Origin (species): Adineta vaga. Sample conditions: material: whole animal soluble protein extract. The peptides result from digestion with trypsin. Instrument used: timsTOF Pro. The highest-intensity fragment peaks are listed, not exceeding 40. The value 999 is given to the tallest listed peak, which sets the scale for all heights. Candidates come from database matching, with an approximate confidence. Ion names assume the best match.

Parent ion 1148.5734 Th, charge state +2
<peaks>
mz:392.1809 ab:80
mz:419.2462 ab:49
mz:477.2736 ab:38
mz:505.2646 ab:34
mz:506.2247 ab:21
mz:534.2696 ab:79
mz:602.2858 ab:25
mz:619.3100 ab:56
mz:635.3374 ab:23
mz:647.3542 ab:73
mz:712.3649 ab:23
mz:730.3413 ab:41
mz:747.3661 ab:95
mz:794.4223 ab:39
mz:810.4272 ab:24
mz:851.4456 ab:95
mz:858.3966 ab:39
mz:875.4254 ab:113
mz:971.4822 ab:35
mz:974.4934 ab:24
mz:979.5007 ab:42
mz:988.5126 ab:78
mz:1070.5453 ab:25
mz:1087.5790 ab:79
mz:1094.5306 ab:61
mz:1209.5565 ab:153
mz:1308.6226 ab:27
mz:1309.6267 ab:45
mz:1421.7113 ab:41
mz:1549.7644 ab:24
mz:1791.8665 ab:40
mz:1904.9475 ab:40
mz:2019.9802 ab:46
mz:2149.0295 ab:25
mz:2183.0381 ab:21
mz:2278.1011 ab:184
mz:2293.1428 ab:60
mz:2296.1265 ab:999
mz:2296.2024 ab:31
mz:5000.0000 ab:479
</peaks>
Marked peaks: y3 +MLR at 419.25; y4 +D at 534.27; y5 +L at 647.35; y6 +F at 794.42; y7 +G at 851.45; y8 +Q at 979.50; y9 +D at 1094.53; y10 +D at 1209.56; y11 +V at 1308.62; y12 +L at 1421.71; y13 +Q at 1549.76; y15 +NQ at 1791.87; y16 +I at 1904.95; y17 +D at 2019.98; y18 +Y at 2183.04; b3 +LYD at 392.18; b4 +I at 505.26; b5 +N at 619.31; b6 +Q at 747.37; b7 +Q at 875.43; b8 +L at 988.51; b9 +V at 1087.58; b5-NH3 at 602.29; b6-NH3 at 730.34; b7-NH3 at 858.40; b8-NH3 at 971.48; b9-NH3 at 1070.55; a4 at 477.27; precursor at 2296.13; int(YDIN) at 506.22
Possible sequences:
1) LYDINQQLVDDQGFLDMLR: almost certain, 99%
Formula: C101H158N26O33S
Precursor neutral mass: 2295.132 Da
Order not fixed by the main ion series: M17-R19